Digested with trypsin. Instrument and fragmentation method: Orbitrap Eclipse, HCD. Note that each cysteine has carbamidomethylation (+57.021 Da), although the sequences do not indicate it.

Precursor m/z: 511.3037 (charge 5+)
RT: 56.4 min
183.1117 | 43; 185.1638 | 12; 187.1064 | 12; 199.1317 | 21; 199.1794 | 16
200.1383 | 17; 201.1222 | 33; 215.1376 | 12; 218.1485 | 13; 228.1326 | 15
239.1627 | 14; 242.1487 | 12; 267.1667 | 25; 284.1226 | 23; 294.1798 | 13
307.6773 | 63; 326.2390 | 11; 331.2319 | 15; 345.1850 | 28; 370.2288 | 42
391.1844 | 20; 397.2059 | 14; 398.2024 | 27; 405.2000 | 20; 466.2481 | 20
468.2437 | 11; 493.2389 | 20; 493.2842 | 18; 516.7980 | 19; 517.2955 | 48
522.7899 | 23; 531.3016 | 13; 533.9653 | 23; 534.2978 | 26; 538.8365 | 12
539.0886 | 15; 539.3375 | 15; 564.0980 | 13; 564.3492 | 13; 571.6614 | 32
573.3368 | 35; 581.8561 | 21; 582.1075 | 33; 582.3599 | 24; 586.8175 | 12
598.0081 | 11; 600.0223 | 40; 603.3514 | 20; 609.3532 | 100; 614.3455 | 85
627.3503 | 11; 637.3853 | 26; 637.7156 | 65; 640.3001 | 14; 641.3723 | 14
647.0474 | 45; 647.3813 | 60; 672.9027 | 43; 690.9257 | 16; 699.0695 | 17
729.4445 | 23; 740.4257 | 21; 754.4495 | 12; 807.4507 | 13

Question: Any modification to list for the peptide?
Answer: Modifications to report: none.

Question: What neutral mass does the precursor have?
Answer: 2551.482 Da, found by subtracting 1.00728 from the m/z and multiplying the difference by 5.

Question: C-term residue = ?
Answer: Lysine [K].

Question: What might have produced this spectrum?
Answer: RSTITSREIQTAVRLLLPGELAK 99%

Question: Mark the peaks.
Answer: y2-H2O (200.1383), y2-NH3 (201.1222), y2 (218.1485), int PGE (284.1226), y6^2 (307.6773), y3 (331.2319), b3 (345.1850), int LPGE (397.2059), b8^2 (466.2481), int PGELA (468.2437), y5 (517.2955), b9^2 (522.7899), b14^3 (533.9653), b14^3 M+1 (534.2978), b15^3 (571.6614), b10^2 (586.8175), b16^3 (609.3532), y6 (614.3455), b17^3 (647.0474), b17^3 M+1 (647.3813), y13^2 (690.9257), y19^3 (699.0695)

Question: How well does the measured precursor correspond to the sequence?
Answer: Theoretical m/z 511.3035; mass error +0.4 ppm.